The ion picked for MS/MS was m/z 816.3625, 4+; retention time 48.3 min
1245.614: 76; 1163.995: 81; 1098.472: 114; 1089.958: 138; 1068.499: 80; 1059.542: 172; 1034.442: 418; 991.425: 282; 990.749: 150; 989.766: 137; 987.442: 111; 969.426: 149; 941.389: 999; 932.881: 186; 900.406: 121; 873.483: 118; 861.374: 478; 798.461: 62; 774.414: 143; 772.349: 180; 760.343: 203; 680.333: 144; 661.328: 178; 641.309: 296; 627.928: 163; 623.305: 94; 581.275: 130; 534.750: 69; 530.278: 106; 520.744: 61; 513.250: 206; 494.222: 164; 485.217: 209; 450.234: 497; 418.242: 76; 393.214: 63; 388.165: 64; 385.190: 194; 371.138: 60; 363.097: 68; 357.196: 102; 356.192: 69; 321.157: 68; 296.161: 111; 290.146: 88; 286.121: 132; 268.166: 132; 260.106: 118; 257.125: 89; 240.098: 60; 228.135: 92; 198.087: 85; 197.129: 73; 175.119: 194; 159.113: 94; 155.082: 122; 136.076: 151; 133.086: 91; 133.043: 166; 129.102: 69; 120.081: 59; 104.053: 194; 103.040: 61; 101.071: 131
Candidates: {"[Gln->pyro-Glu]-QLAPGMVQQMQSVC[Carbamidomethyl]SDC[Carbamidomethyl]NGEGEVINEKDR": "very strong"}
Modifications: cyclisation to pyroglutamate on the N-terminus, carbamidomethylation on C14 and carbamidomethylation on C17 | Chemical formula: C130H212N40O50S4 | Precursor error: +1.5 ppm | Explained intensity: 73% | Protein match: DnaJ homolog subfamily A member 2 (DNAJA2, O60884) | Protein positions: 173-201 | Taxon: Homo sapiens | Residues whose order the peaks leave open: Q1-A3, V7-Q9, S12-V13, S15-D16, C17-N18, G19-E20, G21-E22, N25-E26
Assigned peaks:
m/z 175.119: y1
m/z 290.146: y2
m/z 418.242: y3
m/z 661.328: y5
m/z 774.414: y6
m/z 873.483: y7
m/z 1059.542: y9
m/z 530.278: y9(2+)
m/z 1245.614: y11
m/z 623.305: y11(2+)
m/z 760.343: y13(2+)
m/z 861.374: y15(2+)
m/z 941.389: y16(2+)
m/z 627.928: y16(3+)
m/z 1034.442: y18(2+)
m/z 1098.472: y19(2+)
m/z 1163.995: y20(2+)
m/z 989.766: y26(3+)
m/z 296.161: b3
m/z 393.214: b4
m/z 450.234: b5
m/z 581.275: b6
m/z 932.881: y16-NH3(2+)
m/z 1089.958: y19-NH3(2+)
m/z 197.129: a2
m/z 268.166: a3
m/z 155.082: int(PG)
m/z 228.135: int(VQ)
m/z 257.125: int(QQ)
m/z 260.106: int(QM)
m/z 286.121: int(PGM)
m/z 356.192: int(VQQ)
m/z 363.097: int(C[Carbamidomethyl]SD)
m/z 385.190: int(PGMV)
m/z 388.165: int(QQM)
m/z 513.250: int(PGMVQ)
m/z 641.309: int(PGMVQQ)
m/z 101.071: imm Q
m/z 104.053: imm M
m/z 133.043: imm C(cam)

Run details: Sample source (organism): Homo sapiens. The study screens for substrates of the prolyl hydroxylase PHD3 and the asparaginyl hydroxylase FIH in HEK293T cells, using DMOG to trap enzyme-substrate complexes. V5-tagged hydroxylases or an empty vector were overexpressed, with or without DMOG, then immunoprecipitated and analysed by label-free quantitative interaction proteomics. Experimental condition: strain: HEK293T; medium: DMEM with 10% fetal calf serum and 2 mM glutamine; method: Q Exactive, HCD, label-free. Digestion enzyme: trypsin. Precursor fragmentation: HCD.